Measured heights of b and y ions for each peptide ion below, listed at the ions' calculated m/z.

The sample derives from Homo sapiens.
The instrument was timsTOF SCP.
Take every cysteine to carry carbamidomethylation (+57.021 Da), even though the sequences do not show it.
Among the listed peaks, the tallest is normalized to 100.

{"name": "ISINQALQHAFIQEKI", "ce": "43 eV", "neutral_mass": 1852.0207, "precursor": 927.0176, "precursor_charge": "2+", "peak_mz": [260.20,389.24,428.25,517.30,556.31,627.35,630.38,740.43,777.45,848.49,985.55,1076.58,1113.61,1223.65,1336.74], "y": [100,40,47,57,61,54,33,77,62,29,25,18,22,25,16], "ann": ["y2","y3","b4","y4","b5","b6","y5","b7","y6","y7","y8","b10","y9","b11","b12"]}

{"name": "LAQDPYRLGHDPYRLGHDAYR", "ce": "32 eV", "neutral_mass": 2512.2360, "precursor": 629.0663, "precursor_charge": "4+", "peak_mz": [409.22,428.21,494.26,524.25,576.30,624.32,633.81,661.31,681.83,682.34,718.33,750.36,778.87,831.41], "y": [39,30,25,24,24,100,15,14,5,24,22,29,24,26], "ann": ["y3","b4","y8^2","y4","b10^2","y10^2","b11^2","y5","y11^2","b12^2","y6","y12^2","y13^2","y7"]}

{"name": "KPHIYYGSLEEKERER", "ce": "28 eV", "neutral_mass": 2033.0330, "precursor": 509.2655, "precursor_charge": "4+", "peak_mz": [226.15,304.16,320.18,363.21,401.72,423.73,430.23,460.26,476.30,488.25,544.79,588.30,589.31,616.82,639.36,698.35,717.40,723.37,779.88,802.42,836.42,846.44,859.45,946.48,975.49], "y": [29,26,32,27,56,61,46,37,20,100,35,26,30,66,25,37,4,29,33,21,38,17,14,15,16], "ann": ["b2","y2","b5^2","b3","b6^2","y6^2","b7^2","y3","b4","y7^2","y8^2","y9^2","y4","y10^2","b5","y11^2","y5","b12^2","y12^2","b6","y13^2","y6","b7","b8","y7"]}

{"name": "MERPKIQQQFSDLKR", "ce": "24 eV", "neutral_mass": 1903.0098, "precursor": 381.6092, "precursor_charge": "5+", "peak_mz": [303.21,416.30,417.19,514.24,531.32,618.36,642.34,755.42], "y": [57,100,35,27,60,77,71,34], "ann": ["y2","y3","b3","b4","y4","y5","b5","b6"]}

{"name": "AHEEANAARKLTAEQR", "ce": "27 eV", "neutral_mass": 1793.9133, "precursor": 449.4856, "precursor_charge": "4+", "peak_mz": [209.10,303.18,338.15,359.20,432.22,467.19,475.73,501.30,503.26,536.81,538.23,572.33,604.30,629.35,646.84,652.27,664.87,682.36,717.39,729.39,794.34], "y": [14,16,43,72,48,6,50,44,100,37,31,43,38,39,55,11,51,22,29,20,17], "ann": ["b2","y2","b3","y6^2","y3","b4","b9^2","y8^2","y4","y9^2","b5","y10^2","y5","y11^2","b12^2","b6","y12^2","b13^2","y6","y13^2","b8"]}

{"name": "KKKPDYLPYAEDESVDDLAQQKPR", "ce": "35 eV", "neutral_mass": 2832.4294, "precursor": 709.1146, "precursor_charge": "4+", "peak_mz": [257.20,264.67,272.17,364.21,380.72,385.29,400.27,420.76,437.26,478.27,482.34,485.79,528.33,535.78,567.32,585.32,597.37,602.84,628.83,656.38,667.36,693.35,724.87,727.42,750.87,760.44,789.40,815.39,832.91,840.51,850.91,873.52,932.44,955.53,970.57,980.97,1070.56,1133.64,1169.63,1204.67,1256.66], "y": [52,26,23,30,32,33,16,15,100,30,10,53,37,37,24,15,19,24,21,64,14,18,18,19,25,37,20,23,14,26,46,43,18,6,23,18,15,10,4,7,3], "ann": ["b2","y4^2","y2","y6^2","b6^2","b3","y3","y7^2","b7^2","y8^2","b4","b8^2","y4","y9^2","b9^2","y10^2","b5","b10^2","y11^2","y5","b11^2","y12^2","b12^2","y6","y13^2","b6","b13^2","y14^2","b14^2","y7","y15^2","b7","y16^2","y8","b8","y17^2","y9","b9","y10","b10","y11"]}

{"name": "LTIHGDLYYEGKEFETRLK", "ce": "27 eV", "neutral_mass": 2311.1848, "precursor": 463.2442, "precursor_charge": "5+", "peak_mz": [215.14,375.71,397.23,465.28,517.35,618.83,637.33,646.39,700.36,922.50], "y": [31,100,60,60,38,42,10,84,39,21], "ann": ["b2","b7^2","y6^2","b4","y4","y10^2","b6","y5","y11^2","y7"]}

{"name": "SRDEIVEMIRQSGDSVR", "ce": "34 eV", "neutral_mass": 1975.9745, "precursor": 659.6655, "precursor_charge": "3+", "peak_mz": [244.14,350.68,359.17,361.22,374.68,480.73,488.21,533.27,574.80,601.29,615.32,620.30,639.32,679.35,688.85,700.36,745.39,748.36,751.38,808.89,809.91,829.41,852.40,867.43,1073.53], "y": [52,74,80,69,100,69,42,74,83,43,49,17,61,45,52,35,36,8,93,81,43,59,16,34,10], "ann": ["b2","b6^2","b3","y3","y7^2","b8^2","b4","y5","y10^2","b5","b10^2","y6","y11^2","b11^2","y12^2","b6","y13^2","y7","b13^2","b14^2","y14^2","b7","b15^2","y15^2","b9"]}

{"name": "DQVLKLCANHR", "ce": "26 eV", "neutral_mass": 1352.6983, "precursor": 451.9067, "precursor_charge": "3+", "peak_mz": [244.09,312.18,329.15,385.69,426.22,449.74,497.26,506.28,555.81,657.29,697.42,770.37,898.47], "y": [21,32,60,65,6,80,52,58,60,100,42,90,17], "ann": ["b2","y2","y5^2","y6^2","y3","y7^2","y4","y8^2","y9^2","y5","b6","y6","y7"]}

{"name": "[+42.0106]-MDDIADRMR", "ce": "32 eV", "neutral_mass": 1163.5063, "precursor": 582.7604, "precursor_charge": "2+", "peak_mz": [306.16,404.11,462.26,517.20,577.29,588.23,648.32,761.41,859.36,876.44,991.46], "y": [60,77,51,26,100,59,60,31,50,26,26], "ann": ["y2","b3","y3","b4","y4","b5","y5","y6","b7","y7","y8"]}